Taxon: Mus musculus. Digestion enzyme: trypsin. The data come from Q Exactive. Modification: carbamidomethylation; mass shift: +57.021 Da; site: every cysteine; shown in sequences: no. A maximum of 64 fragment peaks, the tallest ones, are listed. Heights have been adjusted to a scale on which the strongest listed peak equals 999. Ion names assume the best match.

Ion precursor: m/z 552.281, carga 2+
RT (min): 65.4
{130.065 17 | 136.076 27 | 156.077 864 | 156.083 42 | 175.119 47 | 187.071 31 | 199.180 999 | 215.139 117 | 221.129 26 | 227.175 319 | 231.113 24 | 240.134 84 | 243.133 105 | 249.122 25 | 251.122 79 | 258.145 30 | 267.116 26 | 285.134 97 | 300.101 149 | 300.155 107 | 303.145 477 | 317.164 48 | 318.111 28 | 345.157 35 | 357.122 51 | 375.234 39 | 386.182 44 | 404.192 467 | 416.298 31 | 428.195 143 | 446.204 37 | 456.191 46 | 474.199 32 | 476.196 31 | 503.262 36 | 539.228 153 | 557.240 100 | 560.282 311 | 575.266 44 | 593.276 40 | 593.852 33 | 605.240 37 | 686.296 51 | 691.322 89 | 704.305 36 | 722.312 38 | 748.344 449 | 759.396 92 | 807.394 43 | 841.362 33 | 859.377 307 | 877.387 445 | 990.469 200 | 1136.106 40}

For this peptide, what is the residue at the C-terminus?
Residue: histidine (H).

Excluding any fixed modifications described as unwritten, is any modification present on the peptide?
No modifications to list.

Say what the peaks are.
y1+ 156.077
y2+ 303.145
y3+ 404.192
y4+ 503.262
y5+ 560.282
y6+ 691.322
y7+ 748.344
y8+ 877.387
y9+ 990.469
b2+ 227.175
y2-H2O+ 285.134
y3-H2O+ 386.182
y8-H2O+ 859.377
a2+ 199.180
internal EG 187.071
internal LE-CO 215.139
internal TF-CO 221.129
internal TF-H2O 231.113
internal GVT-H2O 240.134
internal LE 243.133
internal TF 249.122
internal GVT 258.145
internal EGM-H2O 300.101
internal LEG 300.155
internal EGM 318.111
internal GMGV 345.157

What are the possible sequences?
ILEGMGVTFH
P(correct): 0.99